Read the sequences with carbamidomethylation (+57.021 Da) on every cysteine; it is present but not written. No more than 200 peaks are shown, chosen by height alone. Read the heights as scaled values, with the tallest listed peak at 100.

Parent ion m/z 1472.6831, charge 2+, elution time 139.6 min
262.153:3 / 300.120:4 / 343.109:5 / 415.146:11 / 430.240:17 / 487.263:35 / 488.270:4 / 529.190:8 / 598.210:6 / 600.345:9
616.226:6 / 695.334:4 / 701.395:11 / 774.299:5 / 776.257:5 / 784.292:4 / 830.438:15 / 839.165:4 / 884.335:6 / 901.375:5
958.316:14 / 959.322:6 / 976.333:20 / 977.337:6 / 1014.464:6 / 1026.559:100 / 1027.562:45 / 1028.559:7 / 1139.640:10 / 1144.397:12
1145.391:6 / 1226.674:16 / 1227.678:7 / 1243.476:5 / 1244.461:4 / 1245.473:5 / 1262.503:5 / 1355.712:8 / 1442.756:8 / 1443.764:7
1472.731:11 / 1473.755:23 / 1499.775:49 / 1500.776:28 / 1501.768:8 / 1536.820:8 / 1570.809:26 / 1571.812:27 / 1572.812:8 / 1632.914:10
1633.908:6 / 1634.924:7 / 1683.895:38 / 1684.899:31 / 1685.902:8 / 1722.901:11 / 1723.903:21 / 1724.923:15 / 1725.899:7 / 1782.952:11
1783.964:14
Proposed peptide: (ac)-ASCPDSDNSWVLAGSESLPVETLGPASR - 0.99
Modified residues: acetylation on the N-terminus; Formula: C124H194N34O47S; Monoisotopic mass: 2943.3556 Da; Precursor mass error: -1.4 ppm; Cleavages seen: 16 of 27; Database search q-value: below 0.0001; Protein match: Pre-B-cell leukemia transcription factor-interacting protein 1 (PBXIP1, Q96AQ6); Position in protein: 2-29; Organism: Homo sapiens; Observed mass: 2943.352 Da
Matched peaks: 262.153 y2+, 300.120 PDS internal, 343.109 b3-H2O+, 415.146 PDSD internal, 430.240 y4+, 487.263 y5+, 488.270 y5+ 13C, 529.190 PDSDN internal, 600.345 y6+, 616.226 PDSDNS internal, 701.395 y7+, 830.438 y8+, 958.316 b9-H2O+, 959.322 b9-H2O+ 13C, 976.333 b9+, 977.337 b9+ 13C, 1026.559 y10+, 1027.562 y10+ 13C, 1028.559 y10+ 13C2, 1139.640 y11+, 1144.397 b10-H2O+, 1145.391 b10-H2O+ 13C, 1226.674 y12+, 1227.678 y12+ 13C, 1243.476 b11-H2O+, 1244.461 b11-NH3+, 1245.473 b11-NH3+ 13C, 1355.712 y13+, 1442.756 y14+, 1443.764 y14+ 13C, 1499.775 y15+, 1500.776 y15+ 13C, 1501.768 y15+ 13C2, 1570.809 y16+, 1571.812 y16+ 13C, 1572.812 y16+ 13C2, 1683.895 y17+, 1684.899 y17+ 13C, 1685.902 y17+ 13C2, 1782.952 y18+, 1783.964 y18+ 13C

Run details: The sample was sourced from Homo sapiens. Sample conditions: material: retinal pigment epithelium, organelle-enriched fraction; clinical group: no AMD (Minnesota Grading System stage 1). Protease: trypsin. Spectrometer: Orbitrap Fusion Lumos.